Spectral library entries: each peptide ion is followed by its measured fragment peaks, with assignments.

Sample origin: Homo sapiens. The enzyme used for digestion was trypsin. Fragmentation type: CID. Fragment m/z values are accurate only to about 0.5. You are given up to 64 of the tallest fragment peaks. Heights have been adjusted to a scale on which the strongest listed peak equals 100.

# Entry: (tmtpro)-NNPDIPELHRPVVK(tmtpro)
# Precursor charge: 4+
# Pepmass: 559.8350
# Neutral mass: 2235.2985
{213.13, 7%}
{364.68, 4%}
{373.19, 9%}
{373.80, 3%}
{451.60, 8%} <y1>
{460.43, 75%} <y9^3+>
{461.14, 4%}
{466.54, 3%}
{467.53, 2%}
{468.64, 2%}
{473.11, 3%}
{481.83, 2%}
{498.20, 100%}
{499.04, 6%}
{508.82, 2%}
{509.95, 4%}
{516.10, 16%}
{520.44, 12%} <y6^2+>
{523.77, 2%}
{527.45, 8%}
{532.44, 7%}
{533.44, 14%} <b2>
{534.36, 5%} <b2 isotope>
{536.43, 3%}
{538.86, 15%}
{543.79, 4%}
{545.12, 3%}
{547.64, 3%}
{550.88, 4%}
{553.89, 6%}
{577.02, 4%} <y7^2+>
{586.95, 5%}
{589.65, 3%}
{601.56, 3%}
{605.10, 6%}
{605.96, 3%}
{613.53, 2%}
{614.37, 4%}
{626.00, 4%}
{626.86, 2%}
{635.69, 3%}
{641.47, 6%} <y8^2+>
{652.03, 3%}
{660.90, 4%}
{667.72, 4%}
{676.49, 2%}
{681.93, 4%}
{688.71, 16%}
{689.96, 69%} <y9^2+>
{690.57, 55%}
{692.13, 3%}
{693.06, 3%}
{694.40, 3%}
{695.28, 3%}
{702.47, 2%}
{709.85, 3%}
{744.52, 2%}
{745.47, 36%} <b4>
{746.54, 21%}
{747.62, 5%}
{758.75, 2%}
{759.96, 2%}
{858.61, 17%} <b5>
{859.55, 4%} <b5 isotope>
Est. probability: 99%

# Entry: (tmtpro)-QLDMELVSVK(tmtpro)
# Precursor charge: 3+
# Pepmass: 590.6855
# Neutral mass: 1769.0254
{368.90, 1%}
{388.30, 1%}
{433.24, 1%}
{450.39, 4%}
{451.41, 68%} <y1>
{452.41, 7%}
{461.21, 3%} <b5^2+>
{504.29, 2%}
{518.01, 22%} <b6^2+>
{538.47, 2%}
{549.68, 1%}
{550.46, 12%} <y2>
{551.44, 2%} <y2 isotope>
{561.00, 2%}
{565.56, 1%}
{566.68, 3%}
{567.50, 53%} <b7^2+>
{577.86, 1%}
{579.05, 2%}
{580.24, 1%}
{582.20, 1%}
{584.64, 2%}
{601.91, 23%} <b8-H2O^2+>
{602.58, 3%}
{610.90, 15%} <b8^2+>
{611.60, 4%}
{617.40, 3%}
{619.50, 1%}
{637.56, 17%} <y3>
{638.48, 4%} <y3 isotope>
{650.83, 3%}
{651.61, 100%} <b9-H2O^2+>
{652.67, 3%}
{659.72, 2%}
{660.61, 23%} <b9^2+ or y9-H2O^2+>
{661.65, 2%}
{736.55, 3%} <y4>
{921.69, 4%} <b5>
{1034.70, 3%} <b6>
{1202.77, 2%} <b8-H2O>
Est. probability: 99%

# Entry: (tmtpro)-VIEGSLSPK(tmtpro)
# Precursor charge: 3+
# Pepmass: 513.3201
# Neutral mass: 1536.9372
{274.22, 1%}
{274.83, 26%} <y2^2+>
{318.30, 12%} <y3^2+>
{318.97, 1%}
{365.95, 2%}
{386.85, 3%} <b5-H2O^2+>
{395.86, 2%} <b5^2+>
{438.50, 1%}
{442.76, 2%}
{443.48, 23%} <b6-H2O^2+>
{451.46, 7%} <y1>
{452.44, 19%} <b6^2+>
{481.85, 5%}
{486.97, 5%} <b7-H2O^2+>
{492.05, 1%}
{496.02, 100%} <b7^2+>
{497.71, 1%}
{501.55, 7%}
{504.85, 1%}
{507.50, 22%} <precursor-H2O^3+>
{547.54, 4%}
{548.51, 54%} <y2>
{549.50, 6%} <y2 isotope>
{624.91, 1%}
{635.57, 13%} <y3>
{636.54, 2%} <y3 isotope>
{772.66, 4%} <b5-H2O>
{790.66, 4%} <b5>
{903.72, 6%} <b6>
{904.71, 1%} <b6 isotope>
{990.77, 8%} <b7>
{991.77, 2%} <b7 isotope>
Est. probability: 99%

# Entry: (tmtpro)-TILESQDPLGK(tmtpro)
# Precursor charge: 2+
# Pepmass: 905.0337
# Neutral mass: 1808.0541
{406.40, 6%} <b1>
{451.56, 10%} <y1>
{508.50, 14%} <y2>
{519.58, 10%} <b2>
{604.51, 3%}
{620.39, 5%}
{622.31, 3%}
{632.51, 10%} <b3>
{679.65, 3%}
{718.63, 100%} <y4>
{719.61, 9%} <y4 isotope>
{761.63, 18%} <b4>
{765.66, 3%}
{767.72, 5%}
{787.86, 9%}
{788.62, 6%}
{833.72, 11%} <y5>
{838.79, 6%}
{848.68, 6%} <b5>
{865.81, 4%}
{868.98, 3%}
{872.39, 6%}
{873.09, 8%}
{875.86, 4%}
{877.37, 3%}
{878.06, 4%}
{883.65, 6%}
{887.31, 4%}
{896.11, 8%}
{896.92, 3%}
{944.65, 3%} <y6-NH3>
{958.78, 5%} <b6-H2O>
{961.77, 3%} <y6>
{976.72, 8%} <b6>
{996.72, 4%}
{1015.28, 7%}
{1016.03, 4%}
{1018.73, 4%}
{1047.59, 8%}
{1048.83, 14%} <y7>
{1050.27, 6%}
{1050.98, 7%}
{1073.89, 3%} <b7-H2O>
{1074.98, 3%}
{1091.04, 4%}
{1091.85, 85%} <b7>
{1092.83, 10%} <b7 isotope>
{1131.82, 3%}
{1177.95, 9%} <y8>
{1277.07, 3%}
{1279.91, 5%}
{1290.96, 7%} <y9>
{1301.94, 6%} <b9>
{1359.19, 6%}
{1404.16, 3%} <y10>
{1580.20, 3%}
{1648.27, 6%}
{1649.27, 10%}
{1650.28, 6%}
{1651.32, 4%}
{1652.26, 9%}
{1653.28, 7%}
{1654.26, 13%}
{1655.28, 8%}
Est. probability: 99%

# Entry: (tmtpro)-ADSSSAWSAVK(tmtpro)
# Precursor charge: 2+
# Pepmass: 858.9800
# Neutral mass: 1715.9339
{305.47, 7%}
{376.22, 9%}
{450.53, 8%}
{451.41, 100%} <y1>
{491.48, 37%} <b2>
{549.37, 8%}
{550.49, 25%} <y2 or a3>
{621.56, 32%} <y3>
{708.58, 43%} <y4>
{709.52, 10%} <y4 isotope>
{752.51, 15%} <b5>
{760.26, 7%}
{761.19, 10%}
{795.27, 10%}
{799.42, 7%}
{805.54, 19%} <b6-H2O>
{806.70, 8%} <b6-H2O isotope>
{810.61, 9%}
{813.57, 32%}
{823.48, 32%} <b6>
{824.47, 8%} <b6 isotope>
{827.07, 39%}
{831.32, 14%}
{834.73, 13%}
{837.78, 29%}
{841.27, 20%}
{842.34, 18%}
{843.82, 19%}
{847.20, 11%}
{849.99, 16%} <precursor-H2O^2+>
{894.65, 45%} <y5>
{904.54, 16%}
{922.86, 7%}
{924.65, 7%}
{926.57, 10%}
{965.72, 16%} <y6>
{970.91, 7%}
{981.56, 13%}
{1008.75, 7%}
{1009.67, 43%} <b7>
{1010.68, 7%} <b7 isotope>
{1014.88, 13%}
{1022.92, 8%}
{1078.65, 15%} <b8-H2O>
{1096.76, 30%} <b8>
{1149.75, 28%} <b9-H2O>
{1167.78, 19%} <b9>
{1168.75, 8%} <b9 isotope>
{1210.83, 8%}
{1226.85, 58%} <y9>
{1238.85, 7%} <a10>
{1266.77, 60%} <b10>
{1267.79, 26%} <b10 isotope>
{1341.96, 20%} <y10>
{1488.05, 14%}
{1556.02, 13%}
{1557.05, 42%}
{1558.00, 20%}
{1559.00, 19%}
{1559.98, 38%}
{1561.09, 27%}
{1562.01, 20%}
{1562.99, 21%}
{1563.98, 9%}
Est. probability: 99%